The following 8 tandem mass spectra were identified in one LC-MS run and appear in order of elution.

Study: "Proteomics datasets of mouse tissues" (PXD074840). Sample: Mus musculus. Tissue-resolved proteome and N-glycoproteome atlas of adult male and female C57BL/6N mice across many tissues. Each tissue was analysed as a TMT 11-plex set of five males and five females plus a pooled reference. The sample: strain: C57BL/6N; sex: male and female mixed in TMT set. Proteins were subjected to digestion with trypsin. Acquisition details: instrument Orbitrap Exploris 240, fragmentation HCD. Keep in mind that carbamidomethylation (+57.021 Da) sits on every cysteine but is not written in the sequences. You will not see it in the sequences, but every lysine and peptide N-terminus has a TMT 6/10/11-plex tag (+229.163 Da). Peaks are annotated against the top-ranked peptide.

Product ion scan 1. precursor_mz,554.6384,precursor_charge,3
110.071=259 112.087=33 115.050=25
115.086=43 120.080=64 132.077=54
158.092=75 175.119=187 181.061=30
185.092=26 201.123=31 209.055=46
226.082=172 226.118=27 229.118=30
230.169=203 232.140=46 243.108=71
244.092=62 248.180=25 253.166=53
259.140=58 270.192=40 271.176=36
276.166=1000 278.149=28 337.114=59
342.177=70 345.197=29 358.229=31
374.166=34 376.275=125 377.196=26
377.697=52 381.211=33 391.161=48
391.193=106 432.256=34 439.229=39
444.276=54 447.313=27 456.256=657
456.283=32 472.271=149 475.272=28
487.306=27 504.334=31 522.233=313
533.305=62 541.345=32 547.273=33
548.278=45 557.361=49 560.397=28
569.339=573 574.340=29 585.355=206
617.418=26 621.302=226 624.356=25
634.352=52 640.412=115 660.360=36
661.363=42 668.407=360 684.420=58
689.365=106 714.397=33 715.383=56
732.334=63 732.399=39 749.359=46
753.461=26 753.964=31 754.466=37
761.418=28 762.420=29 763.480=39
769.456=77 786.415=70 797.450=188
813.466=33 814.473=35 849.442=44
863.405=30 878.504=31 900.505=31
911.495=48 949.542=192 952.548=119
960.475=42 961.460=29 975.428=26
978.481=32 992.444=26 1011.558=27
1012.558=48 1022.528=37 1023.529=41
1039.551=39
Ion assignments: Imm-R-NH3 at 112.087, y1-NH3 at 158.092, y1 at 175.119, tag ion at 230.169, y4 at 432.256, a4 at 444.276, b4 at 472.271, y5 at 533.305, a5 at 557.361, b5 at 585.355, y6 at 634.352, b6 at 684.420, b7 at 813.466, y8 at 849.442, y9-H2O at 960.475, y9-NH3 at 961.460, y9 at 978.481
Assignment: GGGALVENTTTGLSR
Posterior probability: 90%
Mods: only the fixed ones
Backbone bonds with an ion: 8 of 14

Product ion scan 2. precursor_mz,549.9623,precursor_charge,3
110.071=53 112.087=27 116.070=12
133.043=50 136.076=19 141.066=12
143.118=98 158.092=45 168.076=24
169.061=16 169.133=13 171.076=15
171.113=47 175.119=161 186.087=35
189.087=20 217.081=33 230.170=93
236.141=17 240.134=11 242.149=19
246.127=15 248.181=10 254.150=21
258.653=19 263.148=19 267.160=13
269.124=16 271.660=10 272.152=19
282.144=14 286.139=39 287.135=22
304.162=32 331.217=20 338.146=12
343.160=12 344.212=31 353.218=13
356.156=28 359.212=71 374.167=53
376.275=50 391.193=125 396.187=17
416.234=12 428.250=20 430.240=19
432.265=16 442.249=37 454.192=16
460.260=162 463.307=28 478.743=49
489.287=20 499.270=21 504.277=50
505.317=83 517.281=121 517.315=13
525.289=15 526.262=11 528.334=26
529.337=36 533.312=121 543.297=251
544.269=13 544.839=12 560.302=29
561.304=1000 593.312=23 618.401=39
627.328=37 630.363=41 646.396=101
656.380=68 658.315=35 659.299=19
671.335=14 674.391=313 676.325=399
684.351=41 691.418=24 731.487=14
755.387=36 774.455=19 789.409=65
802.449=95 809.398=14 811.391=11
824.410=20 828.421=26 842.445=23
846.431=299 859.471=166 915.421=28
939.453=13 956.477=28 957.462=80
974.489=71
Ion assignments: Imm-R-NH3 at 112.087, int. GL-CO at 143.118, y1-NH3 at 158.092, int. GL at 171.113, y1 at 175.119, int. QG at 186.087, int. SE-CO at 189.087, int. SE at 217.081, tag ion at 230.170, int. IQ at 242.149, int. GLD at 286.139, y2-NH3 at 287.135, y2 at 304.162, a1 at 331.217, int. GLDG at 343.160, b1 at 359.212, y3-NH3 at 374.167, y3 at 391.193, a2 at 432.265, b2-H2O at 442.249, b2 at 460.260, y9-H2O²⁺ at 478.743, y4 at 504.277, a3 at 533.312, b3-H2O at 543.297, y5-NH3 at 544.269, b3 at 561.304, a4 at 646.396, b4-H2O at 656.380, y6-H2O at 658.315, y6-NH3 at 659.299, b4 at 674.391, y6 at 676.325, a5 at 774.455, y7 at 789.409, b5 at 802.449, y8-H2O at 828.421, b6-NH3 at 842.445, y8 at 846.431, b6 at 859.471, y9-H2O at 956.477, y9-NH3 at 957.462, y9 at 974.489
Assignment: ETTIQGLDGLSER
Posterior probability: 99%
Mods: only the fixed ones
Backbone bonds with an ion: 11 of 12

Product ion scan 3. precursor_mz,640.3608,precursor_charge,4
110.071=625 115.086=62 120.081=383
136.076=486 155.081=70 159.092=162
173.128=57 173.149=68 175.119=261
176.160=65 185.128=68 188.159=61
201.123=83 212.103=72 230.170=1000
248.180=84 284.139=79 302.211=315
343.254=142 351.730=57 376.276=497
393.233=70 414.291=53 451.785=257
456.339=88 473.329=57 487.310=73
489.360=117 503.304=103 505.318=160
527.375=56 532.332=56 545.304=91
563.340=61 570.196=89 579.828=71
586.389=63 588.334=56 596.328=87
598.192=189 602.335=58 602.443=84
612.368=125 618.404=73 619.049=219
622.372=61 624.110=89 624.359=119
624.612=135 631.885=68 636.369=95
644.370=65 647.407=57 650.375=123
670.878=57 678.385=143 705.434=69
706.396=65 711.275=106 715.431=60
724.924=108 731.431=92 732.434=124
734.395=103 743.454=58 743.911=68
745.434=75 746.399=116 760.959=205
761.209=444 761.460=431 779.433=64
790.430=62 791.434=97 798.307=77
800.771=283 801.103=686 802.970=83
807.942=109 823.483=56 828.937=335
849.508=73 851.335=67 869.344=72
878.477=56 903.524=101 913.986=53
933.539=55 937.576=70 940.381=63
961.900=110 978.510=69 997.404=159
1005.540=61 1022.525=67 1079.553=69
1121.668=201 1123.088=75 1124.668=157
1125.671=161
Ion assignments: Imm-Y at 136.076, Imm-W at 159.092, tag ion at 230.170, y3²⁺ at 302.211, y1 at 376.276, b1 at 393.233, y6²⁺ at 451.785, b5²⁺ at 532.332, y3-NH3 at 586.389, y8²⁺ at 602.335, b7²⁺ at 678.385, b4 at 706.396, y4-NH3 at 715.431, b9²⁺ at 828.937, b10²⁺ at 878.477, b11²⁺ at 913.986, b12²⁺ at 978.510
Assignment: YLAEKYEWDVAEARK
Posterior probability: 99%
Mods: only the fixed ones
Backbone bonds with an ion: 9 of 14

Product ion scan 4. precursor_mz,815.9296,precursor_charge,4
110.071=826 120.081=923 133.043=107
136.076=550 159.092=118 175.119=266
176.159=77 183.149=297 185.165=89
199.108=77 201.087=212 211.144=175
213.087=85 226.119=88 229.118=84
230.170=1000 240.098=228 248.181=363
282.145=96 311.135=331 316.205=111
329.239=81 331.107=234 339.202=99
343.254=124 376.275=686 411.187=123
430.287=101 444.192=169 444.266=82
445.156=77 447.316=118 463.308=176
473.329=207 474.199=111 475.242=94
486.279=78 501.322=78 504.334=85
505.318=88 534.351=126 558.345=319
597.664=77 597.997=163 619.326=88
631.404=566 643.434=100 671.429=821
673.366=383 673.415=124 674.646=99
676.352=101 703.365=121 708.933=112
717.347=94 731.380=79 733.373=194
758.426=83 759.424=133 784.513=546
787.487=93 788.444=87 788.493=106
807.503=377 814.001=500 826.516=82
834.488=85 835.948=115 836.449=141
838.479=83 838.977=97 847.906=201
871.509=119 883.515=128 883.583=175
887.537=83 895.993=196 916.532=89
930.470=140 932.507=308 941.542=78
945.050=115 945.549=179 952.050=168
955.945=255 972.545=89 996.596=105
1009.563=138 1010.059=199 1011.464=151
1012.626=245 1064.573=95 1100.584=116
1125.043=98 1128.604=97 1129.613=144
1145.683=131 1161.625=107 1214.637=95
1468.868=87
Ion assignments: Imm-H at 110.071, Imm-F at 120.081, tag ion at 230.170, int. PIQ at 339.202, y1 at 376.275, b2 at 430.287, a3 at 473.329, b3 at 501.322, b4 at 558.345, a5 at 643.434, b5 at 671.429, y9²⁺ at 676.352, y10²⁺ at 733.373, b6 at 784.513, y4 at 826.516, y13²⁺ at 847.906, b7 at 883.583, y5 at 941.542, y15²⁺ at 955.945, y16-NH3²⁺ at 1011.464, b8 at 1012.626, y18²⁺ at 1125.043, y8 at 1214.637
Assignment: TVAGIIVEPIQSEGGDNHASDDFFRK
Posterior probability: 98%
Mods: only the fixed ones
Backbone bonds with an ion: 15 of 25

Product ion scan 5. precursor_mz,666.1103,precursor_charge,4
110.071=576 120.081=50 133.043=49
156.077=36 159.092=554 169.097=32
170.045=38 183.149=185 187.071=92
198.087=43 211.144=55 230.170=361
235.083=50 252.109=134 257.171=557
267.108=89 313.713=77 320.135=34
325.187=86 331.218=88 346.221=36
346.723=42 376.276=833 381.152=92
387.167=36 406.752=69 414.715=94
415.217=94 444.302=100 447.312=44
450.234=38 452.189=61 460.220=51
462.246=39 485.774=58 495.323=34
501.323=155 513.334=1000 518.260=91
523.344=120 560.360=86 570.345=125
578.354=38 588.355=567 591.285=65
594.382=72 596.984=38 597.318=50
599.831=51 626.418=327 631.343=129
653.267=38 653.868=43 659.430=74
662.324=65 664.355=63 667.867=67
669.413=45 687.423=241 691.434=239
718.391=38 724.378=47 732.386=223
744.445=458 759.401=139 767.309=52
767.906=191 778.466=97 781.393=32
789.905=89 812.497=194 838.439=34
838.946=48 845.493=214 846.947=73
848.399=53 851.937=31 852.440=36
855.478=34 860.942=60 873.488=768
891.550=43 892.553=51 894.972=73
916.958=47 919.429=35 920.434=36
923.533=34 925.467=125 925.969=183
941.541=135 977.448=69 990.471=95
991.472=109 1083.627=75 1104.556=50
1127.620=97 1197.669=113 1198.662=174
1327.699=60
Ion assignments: Imm-H at 110.071, Imm-W at 159.092, int. PI-CO at 183.149, int. GE at 187.071, int. PI at 211.144, tag ion at 230.170, int. NH at 252.109, y2²⁺ at 257.171, int. HE at 267.108, y3²⁺ at 313.713, int. PIN at 325.187, b1 at 331.218, y1 at 376.276, int. NHE at 381.152, int. EAW at 387.167, y4²⁺ at 406.752, b2 at 444.302, int. NHEA at 452.189, int. PINH at 462.246, y2-H2O at 495.323, b3 at 501.323, y2 at 513.334, a4 at 560.360, b4-H2O at 570.345, b4 at 588.355, int. PINHE at 591.285, y12³⁺ at 596.984, y12³⁺ isotope at 597.318, y7²⁺ at 599.831, y3 at 626.418, a5 at 659.430, int. PINHEA at 662.324, y8²⁺ at 664.355, b11²⁺ at 667.867, b5-H2O at 669.413, b5 at 687.423, b12²⁺ at 732.386, b6 at 744.445, b13-NH3²⁺ at 759.401, b13²⁺ at 767.906, y10-NH3²⁺ at 781.393, y10²⁺ at 789.905, y4 at 812.497, a7 at 845.493, b14-H2O²⁺ at 851.937, b14-NH3²⁺ at 852.440, b7-H2O at 855.478, b14²⁺ at 860.942, b7 at 873.488, y12²⁺ at 894.972, b15-NH3²⁺ at 916.958, y5-H2O at 923.533, b15²⁺ at 925.467, b15²⁺ isotope at 925.969, y5 at 941.541, b9 at 1083.627, y6 at 1127.620, b10 at 1197.669, y7 at 1198.662, y8 at 1327.699
Assignment: TLGSVGEPINHEAWEWLHK
Posterior probability: 99%
Mods: only the fixed ones
Backbone bonds with an ion: 17 of 18
Probable co-eluting peptide: GCALQCAILSPAFK (3+, m/z 665.37): b3 at 518.260, y2 at 523.344, y3 at 594.382, b4 at 631.343, y4 at 691.434, y5 at 778.466, y6 at 891.550, b6 at 919.429, b7 at 990.471

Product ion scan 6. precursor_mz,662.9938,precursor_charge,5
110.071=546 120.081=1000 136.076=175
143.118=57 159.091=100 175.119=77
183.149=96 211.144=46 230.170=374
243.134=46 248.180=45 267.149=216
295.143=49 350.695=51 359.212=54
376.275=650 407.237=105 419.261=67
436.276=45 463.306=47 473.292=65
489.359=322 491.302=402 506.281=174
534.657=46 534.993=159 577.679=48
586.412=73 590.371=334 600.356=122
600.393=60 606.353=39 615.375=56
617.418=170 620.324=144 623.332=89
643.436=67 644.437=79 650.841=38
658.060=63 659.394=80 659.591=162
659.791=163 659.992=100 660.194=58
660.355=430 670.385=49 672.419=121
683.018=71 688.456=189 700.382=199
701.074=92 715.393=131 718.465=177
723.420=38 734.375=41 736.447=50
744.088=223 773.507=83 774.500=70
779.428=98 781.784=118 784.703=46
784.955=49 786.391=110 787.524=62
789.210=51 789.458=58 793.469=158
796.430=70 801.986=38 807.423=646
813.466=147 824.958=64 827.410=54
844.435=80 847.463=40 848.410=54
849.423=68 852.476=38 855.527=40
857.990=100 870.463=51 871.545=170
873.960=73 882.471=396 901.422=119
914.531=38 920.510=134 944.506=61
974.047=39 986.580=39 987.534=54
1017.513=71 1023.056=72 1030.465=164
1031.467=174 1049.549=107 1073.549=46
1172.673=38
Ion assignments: Imm-H at 110.071, tag ion at 230.170, y1 at 376.275, y5-H2O²⁺ at 419.261, y2 at 489.359, b8³⁺ at 534.993, b9³⁺ at 577.679, y3-NH3 at 600.393, b10³⁺ at 615.375, y3 at 617.418, b11³⁺ at 658.060, p-H2O⁵⁺ at 659.394, p-NH3⁵⁺ at 659.591, p-NH3⁵⁺ isotope at 659.791, p-NH3⁵⁺ 2nd isotope at 659.992, p-NH3⁵⁺ 3rd isotope at 660.194, b12³⁺ at 701.074, y4 at 718.465, b13³⁺ at 744.088, b14³⁺ at 781.784, b8-NH3²⁺ at 793.469, b8²⁺ at 801.986, y5 at 855.527, b11²⁺ at 986.580
Assignment: VSDKEKIDQLQEELLHTQLK
Posterior probability: 99%
Mods: only the fixed ones
Backbone bonds with an ion: 12 of 19

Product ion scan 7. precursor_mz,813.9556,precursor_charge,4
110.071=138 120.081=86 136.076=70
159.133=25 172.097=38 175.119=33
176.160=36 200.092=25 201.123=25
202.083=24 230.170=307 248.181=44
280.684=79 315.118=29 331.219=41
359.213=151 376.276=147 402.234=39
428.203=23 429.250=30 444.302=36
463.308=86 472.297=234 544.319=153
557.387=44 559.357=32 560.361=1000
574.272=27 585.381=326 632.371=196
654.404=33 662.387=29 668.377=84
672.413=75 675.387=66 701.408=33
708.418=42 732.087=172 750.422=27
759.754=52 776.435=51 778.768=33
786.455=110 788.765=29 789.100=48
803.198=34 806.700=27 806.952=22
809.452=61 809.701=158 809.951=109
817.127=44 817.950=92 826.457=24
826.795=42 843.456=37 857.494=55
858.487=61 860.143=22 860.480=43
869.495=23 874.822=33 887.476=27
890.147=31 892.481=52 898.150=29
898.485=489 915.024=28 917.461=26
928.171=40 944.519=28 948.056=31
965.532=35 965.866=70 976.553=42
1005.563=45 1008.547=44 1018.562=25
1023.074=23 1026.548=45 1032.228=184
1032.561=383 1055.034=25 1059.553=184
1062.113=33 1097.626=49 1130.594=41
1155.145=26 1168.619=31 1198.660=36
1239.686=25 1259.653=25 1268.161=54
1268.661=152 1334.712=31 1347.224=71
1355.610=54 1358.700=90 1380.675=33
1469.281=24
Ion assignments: Imm-Y at 136.076, int. IS at 201.123, int. SN at 202.083, tag ion at 230.170, y3²⁺ at 280.684, a1 at 331.219, b1 at 359.213, y1 at 376.276, a2 at 444.302, y2 at 463.308, b2 at 472.297, a3 at 557.387, y3 at 560.361, b3 at 585.381, y12³⁺ at 632.371, b4-H2O at 654.404, b14³⁺ at 662.387, b4 at 672.413, y4 at 675.387, y15³⁺ at 732.087, b16³⁺ at 759.754, y5 at 776.435, b5 at 786.455, b17³⁺ at 788.765, b17³⁺ isotope at 789.100, p-H2O⁴⁺ at 809.452, p-NH3⁴⁺ at 809.701, p-NH3⁴⁺ isotope at 809.951, b18³⁺ at 826.457, b18³⁺ isotope at 826.795, b6 at 857.494, b12²⁺ at 858.487, b19³⁺ at 860.143, b19³⁺ isotope at 860.480, y20³⁺ at 890.147, b20³⁺ at 898.485, b13²⁺ at 915.024, b7 at 944.519, y12²⁺ at 948.056, y22³⁺ at 965.532, y22³⁺ isotope at 965.866, y7 at 976.553, y13²⁺ at 1005.563, b8 at 1059.553, y14²⁺ at 1062.113, y15²⁺ at 1097.626, b9 at 1130.594, y16²⁺ at 1155.145, y17²⁺ at 1198.660, y9 at 1268.661, y20²⁺ at 1334.712, b20²⁺ at 1347.224, b11 at 1358.700
Assignment: ELISNASDALDKIRYESLTDPSK
Posterior probability: 99%
Mods: only the fixed ones
Backbone bonds with an ion: 21 of 22

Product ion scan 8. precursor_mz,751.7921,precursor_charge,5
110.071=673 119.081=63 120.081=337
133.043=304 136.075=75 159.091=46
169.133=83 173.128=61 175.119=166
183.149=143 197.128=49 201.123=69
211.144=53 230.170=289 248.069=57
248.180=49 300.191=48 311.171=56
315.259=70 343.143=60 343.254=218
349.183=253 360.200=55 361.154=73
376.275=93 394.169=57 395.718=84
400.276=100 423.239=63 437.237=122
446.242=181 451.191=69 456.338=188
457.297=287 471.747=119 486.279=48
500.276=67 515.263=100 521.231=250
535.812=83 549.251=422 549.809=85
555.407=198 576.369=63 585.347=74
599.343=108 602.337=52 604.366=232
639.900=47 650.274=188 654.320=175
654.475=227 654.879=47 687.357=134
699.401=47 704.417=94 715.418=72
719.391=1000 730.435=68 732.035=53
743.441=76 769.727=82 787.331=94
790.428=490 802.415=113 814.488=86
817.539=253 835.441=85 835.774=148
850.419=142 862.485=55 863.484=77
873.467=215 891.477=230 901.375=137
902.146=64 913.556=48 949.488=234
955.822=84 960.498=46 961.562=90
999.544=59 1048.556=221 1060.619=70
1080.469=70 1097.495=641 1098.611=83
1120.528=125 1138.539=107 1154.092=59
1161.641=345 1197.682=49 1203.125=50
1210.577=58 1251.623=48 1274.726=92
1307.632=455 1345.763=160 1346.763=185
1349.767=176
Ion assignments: Imm-H at 110.071, Imm-F at 120.081, Imm-C(cam) at 133.043, int. PV-CO at 169.133, int. SL-CO at 173.128, y1 at 175.119, int. PL-CO at 183.149, int. PV at 197.128, int. SL at 201.123, int. PL at 211.144, tag ion at 230.170, int. CS at 248.069, int. SLV at 300.191, int. PVN at 311.171, int. CSL-H2O at 343.143, y3 at 349.183, int. CSL at 361.154, y7²⁺ at 394.169, b2 at 400.276, y8²⁺ at 451.191, b3 at 457.297, y5 at 521.231, y10²⁺ at 549.251, a4 at 576.369, int. DKE at 602.337, b4 at 604.366, y6 at 650.274, y12²⁺ at 654.320, int. LDKE at 715.418, b5 at 719.391, y7 at 787.331, b6 at 790.428, y19³⁺ at 802.415, y20³⁺ at 835.441, y20³⁺ isotope at 835.774, a7 at 863.484, b7-H2O at 873.467, b7 at 891.477, y8 at 901.375, y22³⁺ at 902.146, y10-NH3 at 1080.469, y10 at 1097.495, b9-H2O at 1120.528, b9 at 1138.539, y19²⁺ at 1203.125, y11 at 1210.577, b10 at 1251.623, y12 at 1307.632
Assignment: GLGFDATCSLVVLDKEFHPLPVNHEGDSSR
Posterior probability: 99%
Mods: only the fixed ones
Backbone bonds with an ion: 19 of 29
Probable co-eluting peptide: LLVVYPWTQR (2+, m/z 752.45): b2 at 456.338, b3 at 555.407, b4 at 654.475, y5 at 687.357, b5 at 817.539, y6 at 850.419, y7 at 949.488, y8 at 1048.556, y9 at 1161.641